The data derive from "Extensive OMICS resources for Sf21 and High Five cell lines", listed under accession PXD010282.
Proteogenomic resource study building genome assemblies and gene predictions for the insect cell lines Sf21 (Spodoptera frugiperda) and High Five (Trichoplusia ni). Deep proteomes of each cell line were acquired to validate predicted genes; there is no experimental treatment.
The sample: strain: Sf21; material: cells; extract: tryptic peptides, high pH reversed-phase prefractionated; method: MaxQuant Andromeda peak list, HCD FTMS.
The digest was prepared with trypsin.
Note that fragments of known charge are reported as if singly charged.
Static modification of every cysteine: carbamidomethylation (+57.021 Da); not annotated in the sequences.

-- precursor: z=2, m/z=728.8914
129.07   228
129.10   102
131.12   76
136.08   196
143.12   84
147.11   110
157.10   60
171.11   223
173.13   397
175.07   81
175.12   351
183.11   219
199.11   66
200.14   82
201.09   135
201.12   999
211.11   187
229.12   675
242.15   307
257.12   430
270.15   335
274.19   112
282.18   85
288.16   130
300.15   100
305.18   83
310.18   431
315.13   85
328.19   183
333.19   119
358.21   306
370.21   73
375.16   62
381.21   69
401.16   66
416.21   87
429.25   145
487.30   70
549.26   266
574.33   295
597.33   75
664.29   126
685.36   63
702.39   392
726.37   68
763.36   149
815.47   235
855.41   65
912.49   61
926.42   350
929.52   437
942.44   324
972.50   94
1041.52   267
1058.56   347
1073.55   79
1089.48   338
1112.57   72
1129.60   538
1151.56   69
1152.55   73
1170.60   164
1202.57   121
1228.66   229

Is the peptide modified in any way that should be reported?
None.

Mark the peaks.
143.12,int. VA-CO
171.11,int. VA
175.12,y1
201.09,int. AE
201.12,a2
211.11,b2-H2O
229.12,b2
242.15,int. LQ
274.19,y2
300.15,int. VAE
310.18,b3-H2O
315.13,int. AEN
328.19,b3
381.21,b4-H2O
487.30,y4
574.33,y5
685.36,y6-NH3
702.39,y6
815.47,y7
912.49,y8-NH3
929.52,y8
1058.56,y9
1112.57,y10-NH3
1129.60,y10
1228.66,y11

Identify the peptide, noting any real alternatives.
EVVAENLQSNVVR (confident)

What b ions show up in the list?
b2 and b3.